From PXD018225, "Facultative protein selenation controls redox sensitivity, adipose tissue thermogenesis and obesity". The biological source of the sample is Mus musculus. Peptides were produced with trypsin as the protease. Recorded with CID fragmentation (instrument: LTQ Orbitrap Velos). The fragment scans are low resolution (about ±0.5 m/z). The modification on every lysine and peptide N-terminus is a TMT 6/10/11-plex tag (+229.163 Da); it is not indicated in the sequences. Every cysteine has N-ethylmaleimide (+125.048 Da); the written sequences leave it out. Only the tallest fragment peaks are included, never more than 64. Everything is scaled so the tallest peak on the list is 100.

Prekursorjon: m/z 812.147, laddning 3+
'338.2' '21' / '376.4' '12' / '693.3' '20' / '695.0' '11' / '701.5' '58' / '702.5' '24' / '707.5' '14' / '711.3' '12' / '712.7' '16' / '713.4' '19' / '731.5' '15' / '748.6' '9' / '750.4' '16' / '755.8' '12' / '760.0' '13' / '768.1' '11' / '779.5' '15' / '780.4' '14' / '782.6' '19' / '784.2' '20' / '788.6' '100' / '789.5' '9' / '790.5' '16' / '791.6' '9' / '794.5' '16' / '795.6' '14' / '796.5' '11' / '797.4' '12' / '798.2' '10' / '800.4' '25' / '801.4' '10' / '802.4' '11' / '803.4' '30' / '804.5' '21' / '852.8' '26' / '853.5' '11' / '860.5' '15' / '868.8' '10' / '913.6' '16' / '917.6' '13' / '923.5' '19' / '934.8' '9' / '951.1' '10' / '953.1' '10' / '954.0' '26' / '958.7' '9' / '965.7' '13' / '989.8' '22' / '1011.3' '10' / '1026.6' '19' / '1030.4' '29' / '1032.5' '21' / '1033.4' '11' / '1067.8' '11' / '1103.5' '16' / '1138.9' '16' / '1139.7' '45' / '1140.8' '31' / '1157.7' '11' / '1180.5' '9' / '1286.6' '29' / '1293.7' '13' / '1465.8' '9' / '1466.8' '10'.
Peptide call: AGVLFAEDQAKDLLEK
How sure: good, 95%
Mods: only the fixed ones | Chemical formula: C102[13C]12H187N22[15N]3O32 | Theoretical neutral mass: 2433.4088 Da | Explained intensity: 31% | Backbone bonds with an ion: 8 of 15 | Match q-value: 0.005 | Source protein: Processing of 1, ribonuclease P/MRP family, (S. cerevisiae) (Pop1, Q8K205) | Position in protein: 698-713
Annotated peaks:
  788.6 b6
  701.5 y8(2+)
  1030.4 b15(2+) or y14-H2O(2+)
  852.8 b12(2+)
  989.8 y13(2+)
  1032.5 b8
  713.4 y4-H2O
  731.5 y4
  965.7 b14(2+)
  917.6 b7
  376.4 y1
  1033.4 b8+i
  1067.8 y15(2+)
  789.5 b6+i